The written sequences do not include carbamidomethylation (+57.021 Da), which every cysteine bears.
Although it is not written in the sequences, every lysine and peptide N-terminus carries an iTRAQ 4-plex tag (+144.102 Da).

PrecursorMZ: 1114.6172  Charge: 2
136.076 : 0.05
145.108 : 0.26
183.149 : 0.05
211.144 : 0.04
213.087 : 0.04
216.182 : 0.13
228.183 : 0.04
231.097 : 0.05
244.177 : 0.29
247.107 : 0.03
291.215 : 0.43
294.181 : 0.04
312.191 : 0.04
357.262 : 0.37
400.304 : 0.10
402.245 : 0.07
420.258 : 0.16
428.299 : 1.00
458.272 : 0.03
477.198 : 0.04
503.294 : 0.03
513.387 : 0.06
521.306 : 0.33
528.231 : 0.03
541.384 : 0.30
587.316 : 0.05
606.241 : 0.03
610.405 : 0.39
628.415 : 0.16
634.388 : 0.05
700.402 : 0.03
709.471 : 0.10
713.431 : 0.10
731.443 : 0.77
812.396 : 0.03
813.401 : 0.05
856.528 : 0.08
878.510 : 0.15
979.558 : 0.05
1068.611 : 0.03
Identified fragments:
291.215	y1
420.258	y2
521.306	y3
634.388	y4
731.443	y5
878.510	y6
979.558	y7
244.177	b1
357.262	b2
428.299	b3
541.384	b4
628.415	b5
856.528	b7
402.245	y2-H2O
503.294	y3-H2O
713.431	y5-H2O
610.405	b5-H2O
709.471	b6-H2O
1068.611	b9-H2O
216.182	a1
400.304	a3
513.387	a4
183.149	internal PL-CO
211.144	internal PL
213.087	internal ET-H2O
231.097	internal ET
294.181	internal PLT-H2O
312.191	internal PLT
136.076	imm Y
145.108	tag ion
Likeliest peptide: VLALSVETEYTFPLTEK [firm]
PTMs: only the fixed ones
Formula: C98[13C]6H166N20[15N]2O31
Precursor mass error: -1.5 ppm
Matched intensity: 94%
Cleavages seen: 13 of 16
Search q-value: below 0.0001
From protein: Large ribosomal subunit protein uL10 (Rplp0, P14869)
Location: 248-264
Residues whose order the peaks leave open: V6-E7, T8-Y10

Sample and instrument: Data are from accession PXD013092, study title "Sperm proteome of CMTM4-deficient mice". Derived from Mus musculus. Sample details: material: sperm; itraq mix: Cmtm4 knockout and wild type. Protease: trypsin. MS instrument: Q Exactive.